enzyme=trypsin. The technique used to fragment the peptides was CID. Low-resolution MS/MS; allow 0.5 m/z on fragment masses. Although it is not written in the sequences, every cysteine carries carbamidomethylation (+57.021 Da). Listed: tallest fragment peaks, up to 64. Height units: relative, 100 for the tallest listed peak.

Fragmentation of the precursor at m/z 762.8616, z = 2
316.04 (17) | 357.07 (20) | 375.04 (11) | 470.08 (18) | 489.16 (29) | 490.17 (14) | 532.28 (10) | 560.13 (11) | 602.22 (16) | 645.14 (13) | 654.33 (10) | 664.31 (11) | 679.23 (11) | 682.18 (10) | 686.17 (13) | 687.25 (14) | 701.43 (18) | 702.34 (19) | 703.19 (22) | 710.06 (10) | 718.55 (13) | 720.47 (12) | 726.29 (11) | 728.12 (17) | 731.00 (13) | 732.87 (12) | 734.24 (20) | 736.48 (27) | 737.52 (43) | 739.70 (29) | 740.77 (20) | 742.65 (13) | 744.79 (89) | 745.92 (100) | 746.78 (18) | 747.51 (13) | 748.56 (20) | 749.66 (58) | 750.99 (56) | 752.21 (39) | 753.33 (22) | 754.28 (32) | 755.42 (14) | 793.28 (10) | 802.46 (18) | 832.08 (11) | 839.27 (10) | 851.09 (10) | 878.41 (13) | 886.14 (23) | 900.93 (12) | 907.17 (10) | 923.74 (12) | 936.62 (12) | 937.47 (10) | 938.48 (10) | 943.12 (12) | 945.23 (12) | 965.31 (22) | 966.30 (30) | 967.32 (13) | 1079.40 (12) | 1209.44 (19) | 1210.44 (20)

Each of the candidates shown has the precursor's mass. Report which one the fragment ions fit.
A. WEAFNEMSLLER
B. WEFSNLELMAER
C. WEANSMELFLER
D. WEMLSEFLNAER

D.

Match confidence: confident, 99%
Ion assignments: 316.04 b2; 357.07 y3-H2O; 375.04 y3; 489.16 y4; 560.13 b4; 602.22 y5; 749.66 y6; 878.41 y7; 965.31 y8; 1209.44 y10